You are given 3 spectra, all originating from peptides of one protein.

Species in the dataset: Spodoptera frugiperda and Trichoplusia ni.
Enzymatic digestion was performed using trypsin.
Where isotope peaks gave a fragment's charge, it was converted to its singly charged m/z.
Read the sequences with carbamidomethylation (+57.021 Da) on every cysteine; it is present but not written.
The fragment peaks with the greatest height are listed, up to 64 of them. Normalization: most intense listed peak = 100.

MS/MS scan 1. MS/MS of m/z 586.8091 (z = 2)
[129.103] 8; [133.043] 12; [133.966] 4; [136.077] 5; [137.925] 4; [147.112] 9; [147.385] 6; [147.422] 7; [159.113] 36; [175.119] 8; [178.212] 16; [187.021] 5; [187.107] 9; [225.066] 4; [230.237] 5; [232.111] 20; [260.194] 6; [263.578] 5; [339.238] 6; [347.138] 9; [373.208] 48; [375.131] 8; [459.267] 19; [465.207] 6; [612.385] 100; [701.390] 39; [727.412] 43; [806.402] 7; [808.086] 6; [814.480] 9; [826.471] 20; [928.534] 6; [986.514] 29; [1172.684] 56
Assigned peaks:
| m/z | ion |
|---|---|
| 175.119 | y1+ |
| 612.385 | y5+ |
| 727.412 | y6+ |
| 826.471 | y7+ |
| 986.514 | y8+ |
| 187.107 | b2+ |
| 347.138 | b3+ |
| 159.113 | a2+ |
| 375.131 | internal-CVD |
| 133.043 | immonium C(cam) |
Leading candidate: SVCVDPIVQR
Probability: 99%

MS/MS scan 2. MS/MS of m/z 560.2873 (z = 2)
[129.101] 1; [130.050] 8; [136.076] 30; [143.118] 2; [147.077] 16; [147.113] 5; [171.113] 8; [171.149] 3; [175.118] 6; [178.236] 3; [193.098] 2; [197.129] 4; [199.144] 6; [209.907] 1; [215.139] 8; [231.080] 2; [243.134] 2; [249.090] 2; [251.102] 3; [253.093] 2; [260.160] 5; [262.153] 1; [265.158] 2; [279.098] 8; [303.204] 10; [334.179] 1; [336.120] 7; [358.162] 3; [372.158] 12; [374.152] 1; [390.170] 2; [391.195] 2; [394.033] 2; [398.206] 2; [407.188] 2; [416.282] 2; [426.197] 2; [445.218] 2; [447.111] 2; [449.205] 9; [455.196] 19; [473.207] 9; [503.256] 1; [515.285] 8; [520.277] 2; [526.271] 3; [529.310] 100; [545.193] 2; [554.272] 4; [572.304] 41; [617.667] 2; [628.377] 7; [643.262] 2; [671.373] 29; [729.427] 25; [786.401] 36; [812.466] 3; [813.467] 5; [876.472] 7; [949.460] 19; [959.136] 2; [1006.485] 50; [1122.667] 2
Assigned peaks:
| m/z | ion |
|---|---|
| 147.113 | y1+ |
| 303.204 | y3+ |
| 515.285 | y5+ |
| 572.304 | y6+ |
| 671.373 | y7+ |
| 786.401 | y8+ |
| 949.460 | y9+ |
| 1006.485 | y10+ |
| 171.113 | b2+ |
| 334.179 | b3+ |
| 449.205 | b4+ |
| 129.101 | y1-H2O+ |
| 143.118 | a2+ |
| 251.102 | internal-YD-CO |
| 279.098 | internal-YD |
| 336.120 | internal-GYD |
| 136.076 | immonium Y |
Leading candidate: LGYDVGPDGVK
Probability: 99%

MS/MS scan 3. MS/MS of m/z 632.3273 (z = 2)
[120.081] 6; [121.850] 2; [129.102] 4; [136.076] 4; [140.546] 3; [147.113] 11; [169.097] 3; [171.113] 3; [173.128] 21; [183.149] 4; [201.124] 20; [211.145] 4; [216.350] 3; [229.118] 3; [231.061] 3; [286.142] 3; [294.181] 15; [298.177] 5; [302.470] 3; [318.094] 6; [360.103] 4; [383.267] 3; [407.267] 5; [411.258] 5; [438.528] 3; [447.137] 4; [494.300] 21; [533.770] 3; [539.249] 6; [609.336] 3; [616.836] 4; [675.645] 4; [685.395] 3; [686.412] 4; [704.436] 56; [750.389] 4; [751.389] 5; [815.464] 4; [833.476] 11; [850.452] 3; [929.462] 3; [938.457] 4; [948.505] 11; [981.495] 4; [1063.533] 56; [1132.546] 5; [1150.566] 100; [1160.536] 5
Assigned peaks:
| m/z | ion |
|---|---|
| 147.113 | y1+ |
| 294.181 | y2+ |
| 407.267 | y3+ |
| 494.300 | y4+ |
| 704.436 | y6+ |
| 833.476 | y7+ |
| 948.505 | y8+ |
| 1063.533 | y9+ |
| 1150.566 | y10+ |
| 201.124 | b2+ |
| 129.102 | y1-H2O+ |
| 815.464 | y7-H2O+ |
| 1132.546 | y10-H2O+ |
| 173.128 | a2+ |
| 183.149 | internal-PI-CO |
| 211.145 | internal-PI |
| 231.061 | internal-DD |
| 298.177 | internal-PIS |
| 318.094 | internal-SDD |
| 360.103 | internal-DDE |
| 411.258 | internal-PISL |
| 447.137 | internal-SDDE |
| 120.081 | immonium F |
Leading candidate: ISDDEPISLFK
Probability: 99%

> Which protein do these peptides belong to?
Ectonucleoside triphosphate diphosphohydrolase 5 isoform X1 (LOC113503203, A0A7E5WJK3, Trichoplusia ni).

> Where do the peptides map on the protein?
LGYDVGPDGVK (208-218), SVCVDPIVQR (317-326), ISDDEPISLFK (444-454).

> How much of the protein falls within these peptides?
Of the 480 residues in the protein, the peptides cover 32, or 7%.